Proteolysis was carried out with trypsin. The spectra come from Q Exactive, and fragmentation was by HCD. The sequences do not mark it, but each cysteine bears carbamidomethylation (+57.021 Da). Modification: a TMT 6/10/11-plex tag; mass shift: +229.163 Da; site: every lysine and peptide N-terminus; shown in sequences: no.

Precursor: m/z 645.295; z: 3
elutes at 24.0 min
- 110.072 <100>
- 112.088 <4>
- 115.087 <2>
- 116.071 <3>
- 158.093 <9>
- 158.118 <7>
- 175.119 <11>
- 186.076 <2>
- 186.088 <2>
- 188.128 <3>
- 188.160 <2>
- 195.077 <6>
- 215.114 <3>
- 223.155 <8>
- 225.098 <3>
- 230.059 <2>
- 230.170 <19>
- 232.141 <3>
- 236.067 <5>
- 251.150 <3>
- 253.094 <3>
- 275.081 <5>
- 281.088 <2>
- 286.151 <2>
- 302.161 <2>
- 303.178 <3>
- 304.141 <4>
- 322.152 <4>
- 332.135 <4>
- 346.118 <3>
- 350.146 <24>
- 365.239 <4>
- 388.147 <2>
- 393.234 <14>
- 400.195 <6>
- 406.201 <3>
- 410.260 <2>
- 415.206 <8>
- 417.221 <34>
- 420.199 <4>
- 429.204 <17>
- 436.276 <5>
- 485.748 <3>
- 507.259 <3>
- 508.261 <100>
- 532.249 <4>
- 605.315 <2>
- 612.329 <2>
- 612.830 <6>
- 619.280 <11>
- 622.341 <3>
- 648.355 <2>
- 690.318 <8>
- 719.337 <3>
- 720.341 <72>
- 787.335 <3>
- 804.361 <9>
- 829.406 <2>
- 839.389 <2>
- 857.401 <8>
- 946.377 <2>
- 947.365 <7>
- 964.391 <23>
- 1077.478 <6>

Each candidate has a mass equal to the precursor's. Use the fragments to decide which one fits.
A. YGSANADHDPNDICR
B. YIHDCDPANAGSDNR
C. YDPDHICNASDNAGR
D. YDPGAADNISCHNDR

Candidate C, YDPDHICNASDNAGR.

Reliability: 0.99
Annotated peaks: 110.072 = Imm-H, 112.088 = Imm-R-17, 158.093 = y1-17, 175.119 = y1, 186.088 = NA internal, 215.114 = y2-17, 223.155 = HI-28 internal, 225.098 = DH-28 internal, 230.170 = tag ion, 232.141 = y2, 251.150 = HI internal, 253.094 = DH internal, 275.081 = CN internal, 286.151 = y3-17, 303.178 = y3, 346.118 = CNA internal, 350.146 = PDH internal, 365.239 = a1, 388.147 = NASD internal, 393.234 = b1, 400.195 = y4-17, 417.221 = y4, 420.199 = b5-18(2+), 429.204 = b5(2+), 485.748 = b6(2+), 508.261 = b2, 532.249 = y5, 605.315 = b3, 619.280 = y6, 690.318 = y7, 720.341 = b4, 787.335 = y8-17, 804.361 = y8, 829.406 = a5, 839.389 = b5-18, 857.401 = b5, 946.377 = y9-18, 947.365 = y9-17, 964.391 = y9, 1077.478 = y10